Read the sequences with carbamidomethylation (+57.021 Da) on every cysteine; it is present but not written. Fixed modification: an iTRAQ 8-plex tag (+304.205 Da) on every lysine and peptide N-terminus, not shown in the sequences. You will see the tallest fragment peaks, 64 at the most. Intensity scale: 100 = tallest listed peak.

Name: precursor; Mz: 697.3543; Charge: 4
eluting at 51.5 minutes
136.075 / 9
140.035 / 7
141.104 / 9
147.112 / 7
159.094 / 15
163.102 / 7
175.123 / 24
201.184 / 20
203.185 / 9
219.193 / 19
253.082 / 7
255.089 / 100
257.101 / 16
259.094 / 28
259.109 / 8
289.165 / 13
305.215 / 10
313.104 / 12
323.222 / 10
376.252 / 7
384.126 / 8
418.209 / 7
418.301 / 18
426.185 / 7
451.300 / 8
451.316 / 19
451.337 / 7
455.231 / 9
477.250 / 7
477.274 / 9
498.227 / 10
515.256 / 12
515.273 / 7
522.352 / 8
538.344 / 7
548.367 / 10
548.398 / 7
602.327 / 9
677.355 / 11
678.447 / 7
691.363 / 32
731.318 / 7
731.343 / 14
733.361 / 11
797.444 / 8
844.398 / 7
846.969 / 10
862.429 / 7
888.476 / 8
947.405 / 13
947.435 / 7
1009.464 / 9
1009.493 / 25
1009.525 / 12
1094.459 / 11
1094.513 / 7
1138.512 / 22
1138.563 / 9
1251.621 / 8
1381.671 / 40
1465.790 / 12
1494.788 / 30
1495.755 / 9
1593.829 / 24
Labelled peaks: 1381.671 is b9, 1494.788 is b10, 1593.829 is b11, 731.343 is y6, 947.405 is y8, 289.165 is y2, 515.256 is y4, 1094.459 is y9, 498.227 is y4-NH3, 846.969 is b12²⁺, 455.231 is b5²⁺, 418.209 is y3
Matches:
  GDFRELETEIVVFSESEPENR, probability 99%
Elemental formula: C114[13C]7H188N31[15N]O43
Error: +6.0 ppm
Share of listed intensity explained: 22%
Cleavages seen: 10 of 20
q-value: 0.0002
Observed mass: 2785.388 Da

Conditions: In terms of species, the sample is from Arachis hypogaea. Peptides were produced with trypsin as the protease. Note that the instrument was TripleTOF 5600.